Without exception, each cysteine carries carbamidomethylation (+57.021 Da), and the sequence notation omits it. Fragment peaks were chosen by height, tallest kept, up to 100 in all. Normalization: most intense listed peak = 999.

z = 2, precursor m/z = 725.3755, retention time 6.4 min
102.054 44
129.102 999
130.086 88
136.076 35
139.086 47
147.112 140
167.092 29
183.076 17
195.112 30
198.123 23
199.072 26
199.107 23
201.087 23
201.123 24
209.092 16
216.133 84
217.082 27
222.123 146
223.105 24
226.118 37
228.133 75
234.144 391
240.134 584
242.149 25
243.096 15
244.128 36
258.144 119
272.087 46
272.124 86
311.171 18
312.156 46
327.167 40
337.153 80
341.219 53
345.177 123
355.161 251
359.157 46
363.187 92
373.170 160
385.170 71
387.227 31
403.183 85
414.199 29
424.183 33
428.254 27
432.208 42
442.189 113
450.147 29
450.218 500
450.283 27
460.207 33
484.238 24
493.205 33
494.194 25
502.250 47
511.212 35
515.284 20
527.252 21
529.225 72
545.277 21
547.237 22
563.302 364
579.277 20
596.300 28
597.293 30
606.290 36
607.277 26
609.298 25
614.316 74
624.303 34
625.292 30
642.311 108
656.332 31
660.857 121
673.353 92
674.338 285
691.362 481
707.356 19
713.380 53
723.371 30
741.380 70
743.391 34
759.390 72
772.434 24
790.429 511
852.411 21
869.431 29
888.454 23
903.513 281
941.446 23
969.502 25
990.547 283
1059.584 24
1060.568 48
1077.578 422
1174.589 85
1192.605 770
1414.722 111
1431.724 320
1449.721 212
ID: EKDSSLVQLSESK
Confidence in the match: 0.99
Modified residues: none
Molecular formula: C60H104N16O25
Monoisotopic mass: 1448.7359 Da
Bond coverage: 12 of 12
Measured neutral mass: 1448.736 Da
Residues whose order the peaks leave open: none
Interpreted peaks:
a1: 102.054
y1-H2O: 129.102
y1-NH3: 130.086
y1: 147.112
int. SE-H2O: 199.072
int. SL: 201.123
y2-H2O: 216.133
int. SE: 217.082
int. VQ: 228.133
y2: 234.144
b2-H2O: 240.134
int. QL: 242.149
int. KD: 244.128
b2: 258.144
int. LVQ: 341.219
a3: 345.177
b3-H2O: 355.161
y3: 363.187
b3: 373.170
int. SSLV: 387.227
int. DSSL: 403.183
int. SLVQ: 428.254
y4-H2O: 432.208
b4-H2O: 442.189
y4: 450.218
b4: 460.207
b5-H2O: 529.225
b5: 547.237
y5: 563.302
b6-H2O: 642.311
y12²⁺: 660.857
y6-H2O: 673.353
y6-NH3: 674.338
y6: 691.362
b7-H2O: 741.380
b7: 759.390
y7: 790.429
b8-H2O: 869.431
y8: 903.513
y9: 990.547
y10: 1077.578
y11-H2O: 1174.589
y11: 1192.605

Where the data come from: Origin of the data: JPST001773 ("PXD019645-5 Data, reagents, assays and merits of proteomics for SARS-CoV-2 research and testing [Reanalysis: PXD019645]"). Proteolysis was carried out with trypsin. Instrument | Orbitrap Fusion Lumos.